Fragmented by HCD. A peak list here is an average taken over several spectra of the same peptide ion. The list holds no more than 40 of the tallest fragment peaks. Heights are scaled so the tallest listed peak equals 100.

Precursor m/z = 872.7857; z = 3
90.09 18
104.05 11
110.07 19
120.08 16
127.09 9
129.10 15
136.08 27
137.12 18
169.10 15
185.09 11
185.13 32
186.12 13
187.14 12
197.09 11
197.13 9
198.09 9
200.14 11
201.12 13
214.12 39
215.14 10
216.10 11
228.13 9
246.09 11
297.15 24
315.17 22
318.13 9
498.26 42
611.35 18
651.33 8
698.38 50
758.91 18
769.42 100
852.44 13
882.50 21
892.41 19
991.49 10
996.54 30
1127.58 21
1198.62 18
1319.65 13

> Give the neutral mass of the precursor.
Neutral mass = 3 × (m/z − 1.00728) = 2615.335 Da.

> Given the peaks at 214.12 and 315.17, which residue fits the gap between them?
Observed difference: 101.05. Matching residue: threonine (T). Residue mass: 101.05.

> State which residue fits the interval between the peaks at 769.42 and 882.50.
The match is leucine or isoleucine (L/I): gap 113.08, residue mass 113.08.

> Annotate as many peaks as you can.
* 104.05 = imm(M)
* 185.13 = y1
* 186.12 = a2
* 187.14 = int TI-CO
* 197.09 = b2-NH3
* 197.13 = int TI-H2O
* 198.09 = int NT-H2O
* 200.14 = int NI-CO
* 201.12 = int SL
* 214.12 = b2
* 215.14 = int TI
* 216.10 = int NT
* 228.13 = int NI
* 246.09 = int MN
* 297.15 = b3-H2O
* 315.17 = b3
* 498.26 = y5
* 611.35 = y6
* 651.33 = b13-H2O++
* 698.38 = y7
* 769.42 = y8
* 852.44 = b7
* 882.50 = y9
* 996.54 = y10
* 1127.58 = y11
* 1198.62 = y12
* 1319.65 = b13

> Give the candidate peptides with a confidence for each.
VNTIEER[+10.0083]PGGAANVAMNIASLGANAR[+10.0083]
Est. probability: 0.99
Runners-up: none